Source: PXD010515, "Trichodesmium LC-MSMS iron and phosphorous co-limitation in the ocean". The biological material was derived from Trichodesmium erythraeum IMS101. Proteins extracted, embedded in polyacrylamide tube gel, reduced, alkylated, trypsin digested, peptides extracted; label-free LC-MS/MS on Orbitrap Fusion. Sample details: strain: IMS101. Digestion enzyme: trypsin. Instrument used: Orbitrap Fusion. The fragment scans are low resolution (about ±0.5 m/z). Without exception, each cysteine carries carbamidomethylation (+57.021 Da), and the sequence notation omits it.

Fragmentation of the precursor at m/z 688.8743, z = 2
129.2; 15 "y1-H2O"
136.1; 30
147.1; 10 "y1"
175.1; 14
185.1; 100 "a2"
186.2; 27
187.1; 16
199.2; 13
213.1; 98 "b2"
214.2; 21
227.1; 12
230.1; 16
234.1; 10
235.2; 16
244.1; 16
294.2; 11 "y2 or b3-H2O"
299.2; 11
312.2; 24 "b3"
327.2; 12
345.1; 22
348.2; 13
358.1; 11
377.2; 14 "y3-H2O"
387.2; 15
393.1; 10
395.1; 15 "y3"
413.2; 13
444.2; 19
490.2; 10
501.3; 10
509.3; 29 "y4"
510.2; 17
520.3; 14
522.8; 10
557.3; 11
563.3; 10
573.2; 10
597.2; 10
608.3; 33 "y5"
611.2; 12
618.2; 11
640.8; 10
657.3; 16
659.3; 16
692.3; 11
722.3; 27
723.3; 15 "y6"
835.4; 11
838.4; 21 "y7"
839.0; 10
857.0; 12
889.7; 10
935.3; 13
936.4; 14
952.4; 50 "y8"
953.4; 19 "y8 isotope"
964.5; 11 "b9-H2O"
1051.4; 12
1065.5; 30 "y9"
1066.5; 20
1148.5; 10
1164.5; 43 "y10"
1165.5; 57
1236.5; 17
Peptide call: VIVLNDDVNTFK 0.99
Modifications: none
Chemical formula: C62H101N15O20
Calculated monoisotopic mass: 1375.7347 Da
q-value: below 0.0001
Protein: ATP-dependent Clp protease adapter protein ClpS (clpS, Q10Y18)
Position in protein: 44-55
Species: Trichodesmium erythraeum
Order not shown by the fragments: V1-I2, T10-F11